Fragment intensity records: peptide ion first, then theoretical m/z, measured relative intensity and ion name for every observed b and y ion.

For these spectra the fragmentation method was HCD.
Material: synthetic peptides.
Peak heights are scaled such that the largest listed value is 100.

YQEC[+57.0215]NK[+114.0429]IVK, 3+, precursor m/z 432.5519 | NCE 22
147.113: 100 <y1+>
246.181: 79 <y2+>
292.129: 52 <b2+>
301.205: 6 <y4++>
358.227: 3 <y5++>
359.265: 57 <y3+>
438.242: 12 <y6++>
469.195: 25 <b6++>
502.763: 36 <y7++>
525.737: 10 <b7++>
566.793: 16 <y8++>
575.271: 4 <b8++>
581.202: 5 <b4+>
601.403: 11 <y4+>
695.245: 5 <b5+>
715.446: 5 <y5+>
875.477: 1 <y6+>
937.383: 7 <b6+>
1050.467: 5 <b7+>

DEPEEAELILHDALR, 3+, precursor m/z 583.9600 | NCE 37
175.119: 20 <y1+>
245.077: 19 <b2+>
288.203: 4 <y2+>
306.167: 31 <y5++>
359.240: 35 <y3+>
362.709: 12 <y6++>
419.251: 7 <y7++>
474.267: 41 <y4+>
475.793: 8 <y8++>
540.314: 6 <y9++>
575.833: 11 <y10++>
611.326: 83 <y5+>
640.354: 13 <y11++>
704.875: 13 <y12++>
724.410: 100 <y6+>
753.402: 6 <y13++>
837.494: 57 <y7+>
950.578: 34 <y8+>
1079.621: 22 <y9+>
1150.658: 19 <y10+>
1279.700: 11 <y11+>
1408.743: 2 <y12+>

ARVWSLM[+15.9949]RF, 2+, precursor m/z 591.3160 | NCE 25
166.086: 28 <y1+>
228.146: 22 <b2+>
327.214: 11 <b3+>
508.777: 79 <b8++>
513.293: 17 <b4+>
582.307: 100 <y4+>
600.325: 14 <b5+>
669.339: 17 <y5+>
713.409: 22 <b6+>
855.418: 27 <y6+>
860.445: 21 <b7+>
954.487: 38 <y7+>